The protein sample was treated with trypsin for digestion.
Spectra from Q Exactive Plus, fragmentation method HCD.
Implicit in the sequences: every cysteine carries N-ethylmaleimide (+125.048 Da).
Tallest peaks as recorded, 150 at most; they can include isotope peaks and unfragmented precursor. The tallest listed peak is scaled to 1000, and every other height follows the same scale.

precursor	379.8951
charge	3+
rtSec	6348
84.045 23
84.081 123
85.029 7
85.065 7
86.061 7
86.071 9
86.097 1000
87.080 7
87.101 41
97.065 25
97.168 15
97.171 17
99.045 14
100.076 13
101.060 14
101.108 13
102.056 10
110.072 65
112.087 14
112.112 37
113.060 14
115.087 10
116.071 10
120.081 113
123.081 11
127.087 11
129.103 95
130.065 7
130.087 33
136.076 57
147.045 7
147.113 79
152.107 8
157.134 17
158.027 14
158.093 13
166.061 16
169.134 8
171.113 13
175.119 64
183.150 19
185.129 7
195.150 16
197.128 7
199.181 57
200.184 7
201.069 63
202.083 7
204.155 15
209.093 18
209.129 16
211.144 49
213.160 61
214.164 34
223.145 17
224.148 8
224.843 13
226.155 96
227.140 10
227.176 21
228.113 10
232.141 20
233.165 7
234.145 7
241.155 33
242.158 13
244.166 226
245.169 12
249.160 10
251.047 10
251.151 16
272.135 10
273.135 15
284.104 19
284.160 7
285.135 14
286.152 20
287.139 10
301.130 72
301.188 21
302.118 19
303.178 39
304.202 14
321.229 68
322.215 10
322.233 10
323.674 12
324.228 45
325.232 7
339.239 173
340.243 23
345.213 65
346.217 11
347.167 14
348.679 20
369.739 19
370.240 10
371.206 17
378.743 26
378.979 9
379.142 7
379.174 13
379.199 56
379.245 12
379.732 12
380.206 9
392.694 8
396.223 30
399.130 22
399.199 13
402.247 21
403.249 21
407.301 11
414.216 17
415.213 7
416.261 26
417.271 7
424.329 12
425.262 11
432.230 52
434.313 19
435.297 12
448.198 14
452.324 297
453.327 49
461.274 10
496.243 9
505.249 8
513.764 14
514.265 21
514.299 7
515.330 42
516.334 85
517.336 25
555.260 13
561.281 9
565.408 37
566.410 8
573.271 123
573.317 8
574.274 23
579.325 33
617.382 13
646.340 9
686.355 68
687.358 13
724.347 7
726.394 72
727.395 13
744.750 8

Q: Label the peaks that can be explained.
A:
84.08 immonium K-NH3
86.10 immonium L/I
87.10 immonium L/I 13C
101.11 a1+
129.10 y1-H2O+
130.09 y1-NH3+
147.11 y1+
183.15 internal-PL-CO
199.18 internal-LI-CO
200.18 internal-LI-CO 13C
209.13 b2-NH3+
211.14 internal-PL
226.16 b2+
227.14 y2-NH3+
227.18 internal-LI
244.17 y2+
245.17 y2+ 13C
287.14 y4++
321.23 b3-H2O+
322.22 b3-NH3+
322.23 b3-H2O+ 13C
324.23 internal-PLI
325.23 internal-PLI 13C
339.24 b3+
340.24 b3+ 13C
345.21 y3+
346.22 y3+ 13C
424.33 a4+
434.31 b4-H2O+
435.30 b4-NH3+
452.32 b4+
453.33 b4+ 13C
555.26 y4-H2O+
565.41 b5+
566.41 b5+ 13C
573.27 y4+
574.27 y4+ 13C
686.36 y5+
687.36 y5+ 13C

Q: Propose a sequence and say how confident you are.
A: KPLILCTPK (near certain, 99%)
Probable co-eluting peptide: LYHFYIQR, charge 3, m/z 380.54; its peaks: y1+ 175.12, y2+ 303.18, b3+ 414.22, y3+ 416.26, b4+ 561.28, y4+ 579.33, b5+ 724.35, y5+ 726.39